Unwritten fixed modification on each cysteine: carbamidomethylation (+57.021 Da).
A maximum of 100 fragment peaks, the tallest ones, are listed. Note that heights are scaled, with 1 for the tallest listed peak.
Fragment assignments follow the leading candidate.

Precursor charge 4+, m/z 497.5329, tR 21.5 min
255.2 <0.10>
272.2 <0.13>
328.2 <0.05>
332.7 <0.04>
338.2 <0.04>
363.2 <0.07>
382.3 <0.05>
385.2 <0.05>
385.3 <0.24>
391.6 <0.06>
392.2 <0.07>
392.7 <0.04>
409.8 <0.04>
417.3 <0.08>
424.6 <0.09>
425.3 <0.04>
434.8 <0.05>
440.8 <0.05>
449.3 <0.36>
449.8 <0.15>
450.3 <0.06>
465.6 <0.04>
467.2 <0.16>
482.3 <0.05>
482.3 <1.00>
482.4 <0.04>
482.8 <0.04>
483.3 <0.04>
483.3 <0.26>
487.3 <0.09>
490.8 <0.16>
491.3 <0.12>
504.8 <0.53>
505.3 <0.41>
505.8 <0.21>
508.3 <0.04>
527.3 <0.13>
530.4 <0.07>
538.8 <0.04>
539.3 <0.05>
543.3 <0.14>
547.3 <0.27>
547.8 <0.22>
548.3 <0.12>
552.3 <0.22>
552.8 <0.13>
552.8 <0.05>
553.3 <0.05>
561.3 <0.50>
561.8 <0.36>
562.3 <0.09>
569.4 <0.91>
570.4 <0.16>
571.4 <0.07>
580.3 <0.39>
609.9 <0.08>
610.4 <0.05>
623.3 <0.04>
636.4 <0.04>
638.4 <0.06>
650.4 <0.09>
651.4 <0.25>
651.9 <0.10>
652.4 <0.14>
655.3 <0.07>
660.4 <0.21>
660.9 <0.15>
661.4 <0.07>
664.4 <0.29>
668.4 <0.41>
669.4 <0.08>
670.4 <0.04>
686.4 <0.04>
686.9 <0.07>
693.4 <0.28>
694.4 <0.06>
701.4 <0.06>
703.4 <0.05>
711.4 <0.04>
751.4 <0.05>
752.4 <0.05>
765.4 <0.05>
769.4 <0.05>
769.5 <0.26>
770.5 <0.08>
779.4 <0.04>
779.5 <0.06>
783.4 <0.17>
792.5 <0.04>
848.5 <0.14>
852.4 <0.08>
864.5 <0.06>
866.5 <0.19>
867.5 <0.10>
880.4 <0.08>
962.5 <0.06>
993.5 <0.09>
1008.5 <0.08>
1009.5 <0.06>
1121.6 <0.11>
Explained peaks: 272.2 y(2) +PR, 385.3 y(3) +L, 482.3 y(4) +P, 569.4 y(5) +S, 769.5 y(7) +TV, 866.5 y(8) +P, 490.8 y(9)++ +L, 783.4 b(7), 880.4 b(8) +P, 1008.5 b(9) +Q, 504.8 b(9)++, 1121.6 b(10) +L, 561.3 b(10)++, 609.9 b(11)++ +P, 255.2 y(2)-NH3, 751.4 y(7)-H2O, 848.5 y(8)-H2O, 765.4 b(7)-H2O, 552.3 y(5)-NH3 or b(10)-H2O++, 650.4 b(6)-H2O or y(6)-H2O, 660.4 y(12)++ or b(12)++, 668.4 y(6) or b(6), 570.4 y(5) 13C, 770.5 y(7) 13C, 867.5 y(8) 13C
Potential peptides: {"KTQGPRDPQLPTVSPLPR": "99%"}
Modified residues: none
Calculated mass: 1986.1011 Da
Error: +0.7 ppm
Matched intensity: 44%
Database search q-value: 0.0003
Source protein: Microtubule-associated protein 6 (MAP6, Q96JE9)
Protein positions: 780-797
Measured neutral mass: 1986.102 Da
Stretches of unproven order: K1-D7, T12-V13, P17-R18

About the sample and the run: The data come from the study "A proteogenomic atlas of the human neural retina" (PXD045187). Sample from Homo sapiens. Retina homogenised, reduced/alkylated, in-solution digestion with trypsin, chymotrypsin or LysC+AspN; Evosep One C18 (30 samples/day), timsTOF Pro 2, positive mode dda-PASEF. Sample conditions: material: neural retina; clinical group: healthy (no visual impairment). Proteolysis: chymotrypsin. Instrument | timsTOF Pro 2. Fragment m/z values are accurate only to about 0.5.